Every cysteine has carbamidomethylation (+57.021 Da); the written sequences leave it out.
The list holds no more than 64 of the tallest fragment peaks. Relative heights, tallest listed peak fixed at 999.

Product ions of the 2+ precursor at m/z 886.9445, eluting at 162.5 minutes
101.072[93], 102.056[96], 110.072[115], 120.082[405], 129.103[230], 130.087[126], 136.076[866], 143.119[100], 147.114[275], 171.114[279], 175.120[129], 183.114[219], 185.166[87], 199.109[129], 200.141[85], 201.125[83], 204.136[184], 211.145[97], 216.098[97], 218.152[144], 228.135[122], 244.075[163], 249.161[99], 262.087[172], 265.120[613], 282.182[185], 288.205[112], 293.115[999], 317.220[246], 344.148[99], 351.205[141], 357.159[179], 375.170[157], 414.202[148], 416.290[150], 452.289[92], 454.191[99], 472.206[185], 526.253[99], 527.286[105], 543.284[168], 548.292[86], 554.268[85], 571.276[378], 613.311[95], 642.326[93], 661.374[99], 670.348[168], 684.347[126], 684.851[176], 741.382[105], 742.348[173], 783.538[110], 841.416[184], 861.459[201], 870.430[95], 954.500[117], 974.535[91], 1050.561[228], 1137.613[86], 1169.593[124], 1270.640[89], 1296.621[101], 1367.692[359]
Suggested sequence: YEIPTSQLVEDFFGK
Confidence: 99%
Could also be: -
Calculated monoisotopic mass: 1771.8669 Da | Precursor error: +4.3 ppm | Intensity explained: 55% | Cleavages seen: 10 of 14 | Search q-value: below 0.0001 | Species: Candida albicans
Fragment annotation:
147.114,y1
204.136,y2
351.205,y3
742.348,y6
841.416,y7
954.500,y8
1169.593,y10
1270.640,y11
1367.692,y12
684.347,y12^2
293.115,b2
129.103,y1-18
130.087,y1-17
265.120,a2
171.114,PT-28 internal
199.109,PT internal
211.145,IP internal
216.098,SQ internal
344.148,VED internal
414.202,PTSQ internal
527.286,PTSQL internal
101.072,Q immonium
102.056,E immonium
120.082,F immonium
136.076,Y immonium
684.851,y12^2 isotope

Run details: Sample organism: Candida albicans. Sample details: material: isolated mitochondria; extract: FASP trypsin digest. Proteolytic enzyme: trypsin. Fragmentation was carried out by HCD, with LTQ Orbitrap Elite as the instrument.